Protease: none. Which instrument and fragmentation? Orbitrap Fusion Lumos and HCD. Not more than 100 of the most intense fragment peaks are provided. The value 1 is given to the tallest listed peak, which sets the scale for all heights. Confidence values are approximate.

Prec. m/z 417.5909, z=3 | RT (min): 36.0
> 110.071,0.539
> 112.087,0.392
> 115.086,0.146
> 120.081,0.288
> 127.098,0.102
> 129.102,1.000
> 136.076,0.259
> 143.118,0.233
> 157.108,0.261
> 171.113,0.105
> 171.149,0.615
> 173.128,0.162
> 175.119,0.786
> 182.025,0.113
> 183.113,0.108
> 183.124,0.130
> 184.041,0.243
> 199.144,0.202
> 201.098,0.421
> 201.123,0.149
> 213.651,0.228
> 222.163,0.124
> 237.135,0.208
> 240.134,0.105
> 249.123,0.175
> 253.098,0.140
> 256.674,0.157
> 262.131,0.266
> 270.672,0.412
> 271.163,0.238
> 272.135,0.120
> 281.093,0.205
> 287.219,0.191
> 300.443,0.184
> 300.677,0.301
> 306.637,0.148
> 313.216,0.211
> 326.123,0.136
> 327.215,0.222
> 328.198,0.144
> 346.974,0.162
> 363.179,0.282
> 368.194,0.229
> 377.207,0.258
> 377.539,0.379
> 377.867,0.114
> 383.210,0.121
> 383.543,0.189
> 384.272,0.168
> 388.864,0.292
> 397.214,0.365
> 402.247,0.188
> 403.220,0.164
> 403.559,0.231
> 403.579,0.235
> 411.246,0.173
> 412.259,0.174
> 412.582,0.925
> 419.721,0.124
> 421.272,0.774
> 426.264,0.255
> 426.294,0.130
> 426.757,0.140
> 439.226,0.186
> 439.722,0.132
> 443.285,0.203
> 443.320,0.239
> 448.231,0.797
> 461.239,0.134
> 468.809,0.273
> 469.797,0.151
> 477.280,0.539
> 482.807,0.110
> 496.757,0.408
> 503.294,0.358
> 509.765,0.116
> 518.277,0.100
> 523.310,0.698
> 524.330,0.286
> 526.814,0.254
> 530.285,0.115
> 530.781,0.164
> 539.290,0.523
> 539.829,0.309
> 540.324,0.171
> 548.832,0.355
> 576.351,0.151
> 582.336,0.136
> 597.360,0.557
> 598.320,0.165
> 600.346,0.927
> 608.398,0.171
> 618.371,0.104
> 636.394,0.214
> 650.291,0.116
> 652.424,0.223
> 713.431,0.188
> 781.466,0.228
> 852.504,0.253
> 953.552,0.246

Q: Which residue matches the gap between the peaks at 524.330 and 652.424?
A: Observed 128.094, residue mass 128.095, matched to lysine (K).

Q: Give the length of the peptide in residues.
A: It has 11 residues.

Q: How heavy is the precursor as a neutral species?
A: Neutral mass = 3 × (m/z − 1.00728) = 1249.751 Da.

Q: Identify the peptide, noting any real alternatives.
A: VVVTAEKIVHR (99%)

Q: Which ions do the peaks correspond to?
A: {"110.071": "imm(H)", "112.087": "imm(R-NH3)", "157.108": "y1-H2O", "171.149": "a2", "175.119": "y1", "199.144": "b2", "411.246": "y3", "426.757": "y7 2+", "477.280": "y8 2+", "524.330": "y4", "526.814": "y9 2+", "576.351": "y10 2+", "652.424": "y5", "781.466": "y6", "852.504": "y7", "953.552": "y8"}
Likely interfering peptide: RLRNLPTINR/3 at m/z 418.26, with y3 402.247, b3 426.294, y4 503.294, y5 600.346, y6 713.431